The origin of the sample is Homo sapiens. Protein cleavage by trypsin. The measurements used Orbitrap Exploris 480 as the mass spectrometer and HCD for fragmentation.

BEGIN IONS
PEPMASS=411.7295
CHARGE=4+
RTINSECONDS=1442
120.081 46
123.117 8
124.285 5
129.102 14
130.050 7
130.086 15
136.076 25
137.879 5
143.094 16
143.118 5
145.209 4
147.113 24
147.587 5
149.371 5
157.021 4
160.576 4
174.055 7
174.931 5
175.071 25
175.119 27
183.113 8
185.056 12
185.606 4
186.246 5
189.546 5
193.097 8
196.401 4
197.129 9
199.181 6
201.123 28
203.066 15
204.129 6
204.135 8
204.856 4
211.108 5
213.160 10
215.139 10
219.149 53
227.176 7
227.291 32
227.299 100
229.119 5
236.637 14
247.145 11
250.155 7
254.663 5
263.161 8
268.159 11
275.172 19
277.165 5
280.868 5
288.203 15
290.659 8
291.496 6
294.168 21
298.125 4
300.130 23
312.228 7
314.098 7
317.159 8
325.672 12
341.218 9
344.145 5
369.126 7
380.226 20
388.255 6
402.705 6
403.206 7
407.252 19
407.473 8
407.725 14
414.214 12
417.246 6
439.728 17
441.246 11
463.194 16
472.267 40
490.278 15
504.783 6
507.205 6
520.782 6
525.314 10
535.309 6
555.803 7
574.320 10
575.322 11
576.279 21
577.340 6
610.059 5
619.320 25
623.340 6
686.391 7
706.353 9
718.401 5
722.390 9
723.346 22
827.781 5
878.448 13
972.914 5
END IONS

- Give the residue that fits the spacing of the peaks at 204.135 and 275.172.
  The gap comes to 71.037. The residue that fits is alanine (A), residue mass 71.037.

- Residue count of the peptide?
  The peptide is 14 residues long.

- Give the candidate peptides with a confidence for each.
  1. RHIQN(+0.98)IDIQHLAGK 0.98

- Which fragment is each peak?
  147.113 = y1 | 294.168 = b2 | 407.252 = b3 | 275.172 = y3 | 439.728 = b7(2+) | 130.086 = y1-NH3 | 407.725 = precursor-NH3(4+) M+1 | 129.102 = y1-H2O | 878.448 = b7 | 325.672 = b5(2+) | 441.246 = y8(2+) | 268.159 = b4(2+) | 525.314 = y5 | 407.473 = precursor-NH3(4+) | 317.159 = b5-NH3(2+) | 263.161 = y5(2+) | 204.135 = y2 | 388.255 = y4 | 204.129 = b3(2+) | 535.309 = b4 | 147.587 = b2(2+) | 344.145 = internal N(+0.98)ID

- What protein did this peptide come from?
  Apolipoprotein B-100 (APOB, P04114), residues 2271 to 2284.